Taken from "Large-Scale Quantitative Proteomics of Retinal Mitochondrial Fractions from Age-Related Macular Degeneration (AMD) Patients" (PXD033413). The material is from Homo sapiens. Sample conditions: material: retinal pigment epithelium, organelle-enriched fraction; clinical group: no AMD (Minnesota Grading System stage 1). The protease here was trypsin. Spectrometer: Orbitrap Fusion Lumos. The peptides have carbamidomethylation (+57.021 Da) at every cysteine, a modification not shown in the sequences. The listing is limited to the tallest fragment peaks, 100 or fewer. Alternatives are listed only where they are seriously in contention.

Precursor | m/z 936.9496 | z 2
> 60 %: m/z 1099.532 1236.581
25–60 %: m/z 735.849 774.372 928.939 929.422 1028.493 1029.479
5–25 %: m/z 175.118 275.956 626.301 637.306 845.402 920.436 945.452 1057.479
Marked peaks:
| m/z | ion |
|---|---|
| 175.118 | y_1 |
| 626.301 | y_5 |
| 637.306 | b_5 |
| 735.849 | y_13(2+) |
| 774.372 | b_6 |
| 845.402 | b_7 |
| 1028.493 | y_9 |
| 1099.532 | y_10 |
| 1236.581 | y_11 |
Candidate peptides:
1. (pyro)-QKYPHHASAIMGHQER, probability 90%
Molecular formula: C81H121N27O23S; Calculated monoisotopic mass: 1871.8849 Da; Share of listed intensity explained: 65%; Taxon: Homo sapiens; Observed mass: 1871.885 Da; Order not fixed by the main ion series: Q1-Y3, P4-H5, S8-M11, G12-E15